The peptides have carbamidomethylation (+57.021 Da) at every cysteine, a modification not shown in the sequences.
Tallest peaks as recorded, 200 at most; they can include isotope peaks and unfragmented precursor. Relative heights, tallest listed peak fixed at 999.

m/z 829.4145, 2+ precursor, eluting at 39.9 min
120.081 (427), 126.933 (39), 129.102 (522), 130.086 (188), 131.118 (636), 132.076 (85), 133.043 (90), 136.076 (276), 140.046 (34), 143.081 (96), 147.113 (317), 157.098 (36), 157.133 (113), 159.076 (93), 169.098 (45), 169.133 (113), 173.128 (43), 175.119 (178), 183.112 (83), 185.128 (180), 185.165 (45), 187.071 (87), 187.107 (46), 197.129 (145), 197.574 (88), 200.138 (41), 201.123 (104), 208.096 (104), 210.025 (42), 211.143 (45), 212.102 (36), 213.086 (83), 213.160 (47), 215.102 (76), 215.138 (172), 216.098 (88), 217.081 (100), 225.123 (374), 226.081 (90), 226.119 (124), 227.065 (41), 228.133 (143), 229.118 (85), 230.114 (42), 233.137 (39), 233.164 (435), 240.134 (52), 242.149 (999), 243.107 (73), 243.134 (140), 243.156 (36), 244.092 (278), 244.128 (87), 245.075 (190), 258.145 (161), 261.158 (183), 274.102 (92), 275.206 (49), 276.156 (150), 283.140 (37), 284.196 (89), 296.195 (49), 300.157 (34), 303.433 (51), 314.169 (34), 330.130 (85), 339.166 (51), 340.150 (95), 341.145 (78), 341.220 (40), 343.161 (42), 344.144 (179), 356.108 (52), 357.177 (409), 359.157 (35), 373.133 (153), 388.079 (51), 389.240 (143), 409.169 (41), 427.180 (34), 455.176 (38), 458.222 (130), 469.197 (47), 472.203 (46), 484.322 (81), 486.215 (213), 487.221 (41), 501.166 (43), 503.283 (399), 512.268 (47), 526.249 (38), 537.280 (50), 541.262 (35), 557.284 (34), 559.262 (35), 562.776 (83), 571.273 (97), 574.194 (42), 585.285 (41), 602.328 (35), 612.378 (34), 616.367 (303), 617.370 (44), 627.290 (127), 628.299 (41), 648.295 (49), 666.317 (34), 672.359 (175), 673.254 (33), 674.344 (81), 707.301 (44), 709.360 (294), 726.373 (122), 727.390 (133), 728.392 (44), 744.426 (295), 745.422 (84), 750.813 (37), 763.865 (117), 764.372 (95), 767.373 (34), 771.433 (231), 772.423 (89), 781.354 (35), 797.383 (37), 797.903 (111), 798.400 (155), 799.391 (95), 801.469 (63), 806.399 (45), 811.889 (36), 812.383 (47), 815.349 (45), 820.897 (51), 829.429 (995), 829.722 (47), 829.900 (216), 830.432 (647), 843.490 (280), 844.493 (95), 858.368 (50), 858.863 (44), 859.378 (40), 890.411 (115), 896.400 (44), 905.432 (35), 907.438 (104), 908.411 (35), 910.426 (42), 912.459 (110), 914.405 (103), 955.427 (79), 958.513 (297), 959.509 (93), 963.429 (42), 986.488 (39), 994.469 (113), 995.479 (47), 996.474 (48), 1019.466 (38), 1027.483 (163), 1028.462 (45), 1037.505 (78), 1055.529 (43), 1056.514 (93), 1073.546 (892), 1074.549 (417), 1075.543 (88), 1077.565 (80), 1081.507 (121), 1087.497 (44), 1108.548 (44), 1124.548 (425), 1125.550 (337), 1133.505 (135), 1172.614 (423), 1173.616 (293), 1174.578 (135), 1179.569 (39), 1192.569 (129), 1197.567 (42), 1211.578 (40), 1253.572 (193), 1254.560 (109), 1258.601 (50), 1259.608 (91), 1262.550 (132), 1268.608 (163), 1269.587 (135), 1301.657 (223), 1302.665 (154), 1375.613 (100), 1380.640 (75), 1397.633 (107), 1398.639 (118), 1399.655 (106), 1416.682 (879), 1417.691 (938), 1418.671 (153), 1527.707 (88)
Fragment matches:
129.10: y(1)-H2O+
130.09: y(1)-NH3+
147.11: y(1)+
225.12: b(2)-NH3+
242.15: b(2)+
258.15: y(2)-H2O+
276.16: y(2)+
330.13: VDD internal
339.17: b(3)-H2O+
340.15: b(3)-NH3+
341.22: VQL internal
343.16: DVQ internal
344.14: DEV internal
357.18: b(3)+
373.13: QDE internal
389.24: y(3)+
458.22: a(4)+
469.20: b(4)-NH3+
472.20: QDEV internal
486.22: b(4)+
487.22: b(4)+ M+1
503.28: y(4)+
537.28: y(9)++
585.29: b(5)+
616.37: y(5)+
617.37: y(5)+ M+1
727.39: y(6)-NH3+
728.39: y(6)-NH3+ M+1
744.43: y(6)+
763.87: y(13)-H2O++
764.37: y(13)-H2O++ M+1
815.35: b(7)+
820.90: precursor-NH3++
843.49: y(7)+
844.49: y(7)+ M+1
896.40: b(8)-H2O+
914.41: b(8)+
958.51: y(8)+
959.51: y(8)+ M+1
1055.53: y(9)-H2O+
1056.51: y(9)-NH3+
1073.55: y(9)+
1074.55: y(9)+ M+1
1075.54: y(9)+ M+2
1172.61: y(10)+
1173.62: y(10)+ M+1
1269.59: b(11)+
1301.66: y(11)+
1302.67: y(11)+ M+1
1416.68: y(12)+
1417.69: y(12)+ M+1
1527.71: y(13)-NH3+
Best hit: LQDEVDDVQLNLEK (99%)
Mods: none
Chemical formula: C70H116N18O28
Bonds covered: 12 of 13
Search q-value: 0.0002
Source protein: Myosin-10 (Myh10, A0A2B4SU04)
Protein positions: 1480-1493
Observed mass: 1656.814 Da

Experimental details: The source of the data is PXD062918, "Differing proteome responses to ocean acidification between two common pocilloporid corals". Species sampled: Stylophora pistillata. Conditions of this sample: material: whole body tissue; treatment: seawater pCO2 ~940 ppm; time: 62 days; medium: seawater at 28 C; method: Q Exactive HF, label-free. Proteins were proteolysed with trypsin. Fragmentation mode: HCD.